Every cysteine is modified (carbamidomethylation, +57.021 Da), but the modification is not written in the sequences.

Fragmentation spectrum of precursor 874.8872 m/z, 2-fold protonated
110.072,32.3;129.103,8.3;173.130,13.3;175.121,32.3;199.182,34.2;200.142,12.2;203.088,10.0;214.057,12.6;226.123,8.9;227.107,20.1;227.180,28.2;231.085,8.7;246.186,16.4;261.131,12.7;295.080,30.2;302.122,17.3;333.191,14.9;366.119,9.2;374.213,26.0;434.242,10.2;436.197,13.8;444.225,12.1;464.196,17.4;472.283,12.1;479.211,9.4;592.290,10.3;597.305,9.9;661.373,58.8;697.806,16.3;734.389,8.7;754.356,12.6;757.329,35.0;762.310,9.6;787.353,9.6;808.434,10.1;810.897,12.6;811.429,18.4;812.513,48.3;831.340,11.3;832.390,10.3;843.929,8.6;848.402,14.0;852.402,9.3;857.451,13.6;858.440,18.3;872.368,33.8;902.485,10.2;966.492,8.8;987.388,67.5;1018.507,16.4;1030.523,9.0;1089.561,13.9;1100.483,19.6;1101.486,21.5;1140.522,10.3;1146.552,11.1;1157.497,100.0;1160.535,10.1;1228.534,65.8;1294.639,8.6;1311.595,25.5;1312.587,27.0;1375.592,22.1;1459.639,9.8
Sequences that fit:
  LLM[+15.9949]M[+15.9949]AGIDDCYTSAR - confident, 99%
PTMs: oxidation on M3 and oxidation on M4
Chemical formula: C71H117N19O26S3
Calculated mass: 1747.7579 Da
Precursor error: +1.1 ppm
Cleavages seen: 12 of 14
Observed mass: 1747.760 Da
Order not shown by the fragments: S13-A14
Fragment annotation: y1 = 175.121, y3 = 333.191, y4 = 434.242, y5 = 597.305, y6 = 757.329, y7 = 872.368, y8 = 987.388, y9 = 1100.483, y10 = 1157.497, y11 = 1228.534, y12 = 1375.592, b2 = 227.180, b3 = 374.213, b5 = 592.290, a2 = 199.182, internal M[+15.9949]M[+15.9949]A = 366.119, y9 isotope = 1101.486

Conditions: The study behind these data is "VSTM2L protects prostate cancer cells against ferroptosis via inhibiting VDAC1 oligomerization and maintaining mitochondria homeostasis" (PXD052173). This one is from Homo sapiens. Sample details: strain: LNCaP; material: cells; health: prostate cancer; genotype: overexpression of 3xFlag-VSTM2L; treatment: anti-Flag pull-down of VSTM2L; extract: anti-Flag immunoprecipitate, gel bands. The digesting enzyme was trypsin. Acquired on Q Exactive HF with HCD.